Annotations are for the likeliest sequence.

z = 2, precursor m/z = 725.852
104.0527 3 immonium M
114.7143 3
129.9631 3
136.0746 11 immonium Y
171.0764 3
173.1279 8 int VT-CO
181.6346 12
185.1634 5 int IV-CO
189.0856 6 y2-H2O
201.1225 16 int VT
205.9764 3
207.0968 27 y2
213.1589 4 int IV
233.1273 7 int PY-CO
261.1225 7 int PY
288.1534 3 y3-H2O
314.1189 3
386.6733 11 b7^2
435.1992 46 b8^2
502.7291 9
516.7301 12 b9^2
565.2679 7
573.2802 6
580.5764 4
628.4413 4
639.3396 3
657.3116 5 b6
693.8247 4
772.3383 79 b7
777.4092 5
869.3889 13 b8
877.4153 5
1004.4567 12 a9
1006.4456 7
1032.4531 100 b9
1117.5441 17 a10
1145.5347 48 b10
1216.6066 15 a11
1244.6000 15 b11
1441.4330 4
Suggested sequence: RPASNMDPYIVTS (confidence 0.99)
Modifications: none
Theoretical neutral mass: 1449.6922 Da
Backbone bonds with an ion: 6 of 12

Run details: The biological material was derived from Arabidopsis thaliana. The sample: genotype: DCS1 overexpression (YFP tag); treatment: immunoprecipitation bait DCS1 (YFP tag). Peptides were produced with trypsin as the protease. Acquisition: HCD on Orbitrap Fusion.